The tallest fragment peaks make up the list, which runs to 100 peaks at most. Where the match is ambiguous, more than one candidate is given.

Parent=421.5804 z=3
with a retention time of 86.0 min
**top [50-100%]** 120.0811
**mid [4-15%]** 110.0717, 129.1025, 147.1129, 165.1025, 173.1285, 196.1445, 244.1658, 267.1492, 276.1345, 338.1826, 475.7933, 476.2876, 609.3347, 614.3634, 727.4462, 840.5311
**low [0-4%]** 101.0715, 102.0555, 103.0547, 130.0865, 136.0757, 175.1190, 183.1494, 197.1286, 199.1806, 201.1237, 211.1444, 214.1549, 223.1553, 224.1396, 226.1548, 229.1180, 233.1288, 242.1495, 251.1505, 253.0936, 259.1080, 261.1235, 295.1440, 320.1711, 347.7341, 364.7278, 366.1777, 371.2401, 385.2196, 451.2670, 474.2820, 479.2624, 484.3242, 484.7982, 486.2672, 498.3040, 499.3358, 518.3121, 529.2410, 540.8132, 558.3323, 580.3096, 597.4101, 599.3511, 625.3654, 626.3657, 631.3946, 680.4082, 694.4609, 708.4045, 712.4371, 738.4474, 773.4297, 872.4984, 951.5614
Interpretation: FFQLLDRVPK [firm, 99%]
Mods: none
Elemental formula: C61H95N15O14
Precursor error: +0.9 ppm
Intensity explained: 65%
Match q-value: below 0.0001
Protein's organism: Dicentrarchus labrax
Order taken from the database: R7-V8
Fragment ions: 101.0715 immonium Q; 120.0811 immonium F; 129.1025 y1-H2O; 130.0865 y1-NH3; 147.1129 y1; 197.1286 int. VP; 201.1237 int. LD-CO; 214.1549 int. QL-CO; 226.1548 y2-H2O; 229.1180 int. LD; 242.1495 int. QL; 244.1658 y2; 267.1492 a2; 276.1345 int. FQ; 295.1440 b2; 385.2196 int. LDR; 475.7933 y8-H2O 2+; 476.2876 y8-NH3 2+; 484.7982 y8 2+; 498.3040 int. LLDR; 499.3358 y4; 558.3323 y9 2+; 614.3634 y5; 727.4462 y6; 840.5311 y7; 951.5614 y8-NH3

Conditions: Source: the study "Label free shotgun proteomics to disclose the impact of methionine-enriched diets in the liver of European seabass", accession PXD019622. Sampled organism(s): Dicentrarchus labrax. Recorded for this sample: material: liver; time: 85 days of feeding. Protein digestion was performed with trypsin. The mass spectrometer was Q Exactive.